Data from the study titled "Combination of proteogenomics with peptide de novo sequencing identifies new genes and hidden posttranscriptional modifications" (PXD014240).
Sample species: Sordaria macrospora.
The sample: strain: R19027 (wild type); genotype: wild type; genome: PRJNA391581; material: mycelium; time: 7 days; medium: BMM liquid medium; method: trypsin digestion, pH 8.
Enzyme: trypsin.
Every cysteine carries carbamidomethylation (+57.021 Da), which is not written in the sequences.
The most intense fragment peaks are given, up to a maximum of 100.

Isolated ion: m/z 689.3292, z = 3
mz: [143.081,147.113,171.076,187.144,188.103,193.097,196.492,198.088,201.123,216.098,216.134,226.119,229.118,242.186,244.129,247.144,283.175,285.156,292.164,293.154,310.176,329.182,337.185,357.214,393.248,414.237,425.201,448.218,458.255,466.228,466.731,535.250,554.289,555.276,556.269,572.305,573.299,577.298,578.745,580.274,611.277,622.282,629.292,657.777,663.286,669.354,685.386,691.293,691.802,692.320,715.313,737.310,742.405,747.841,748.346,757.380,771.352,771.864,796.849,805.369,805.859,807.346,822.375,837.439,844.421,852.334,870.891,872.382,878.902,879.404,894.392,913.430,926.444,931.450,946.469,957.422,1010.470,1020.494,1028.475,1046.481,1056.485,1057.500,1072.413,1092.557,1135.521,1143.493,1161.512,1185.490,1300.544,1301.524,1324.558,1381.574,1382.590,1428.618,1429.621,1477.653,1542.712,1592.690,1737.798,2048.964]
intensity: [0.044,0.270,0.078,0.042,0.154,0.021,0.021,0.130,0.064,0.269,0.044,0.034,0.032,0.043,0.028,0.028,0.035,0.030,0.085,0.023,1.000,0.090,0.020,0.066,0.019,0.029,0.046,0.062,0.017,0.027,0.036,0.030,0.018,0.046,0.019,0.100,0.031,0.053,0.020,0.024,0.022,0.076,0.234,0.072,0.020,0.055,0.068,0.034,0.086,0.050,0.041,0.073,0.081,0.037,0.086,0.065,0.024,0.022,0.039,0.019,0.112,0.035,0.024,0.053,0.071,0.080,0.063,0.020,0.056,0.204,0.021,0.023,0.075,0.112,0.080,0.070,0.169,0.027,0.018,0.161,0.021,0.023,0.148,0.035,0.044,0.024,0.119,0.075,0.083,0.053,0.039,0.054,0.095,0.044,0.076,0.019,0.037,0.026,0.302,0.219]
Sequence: NTIKDIGYDDSSKGFDYK 99%
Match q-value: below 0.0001
Source protein: S-adenosylmethionine synthase (SMACR_04316, A0A8S8ZY57)
Protein positions: 84-101
Taxon: Sordaria macrospora
Order not fixed by the main ion series: N1-T2, K4-D5, G14-F15
Peaks accounted for:
y2	310.18
y15	1737.80
y1	147.11
b2	216.10
y5	629.29
y9	1046.48
a2	188.10
b2-H2O	198.09
y10	1161.51
y8	931.45
b5	572.31
b3	329.18
y2-H2O	292.16
b7	742.41
y7	844.42
b6	685.39
int(IKD)	357.21
y6	757.38
int(DI-CO)	201.12
int(KGFD)	448.22
b16 2+	878.90
y12	1381.57
y3	425.20
b5-NH3	555.28
b10	1135.52
int(SK)	216.13
int(IK)	242.19
y11	1324.56
y14-NH3 2+	796.85
y13 2+	747.84
y12 2+	691.29
int(DI)	229.12
int(KDIG)	414.24
int(KD)	244.13
b9	1020.49
y8 2+	466.23
y14-NH3	1592.69
y10-H2O	1143.49
y2-NH3	293.15
y8-H2O	913.43
y5-H2O	611.28
b14-NH3	1477.65
b5-H2O	554.29
y9-H2O	1028.48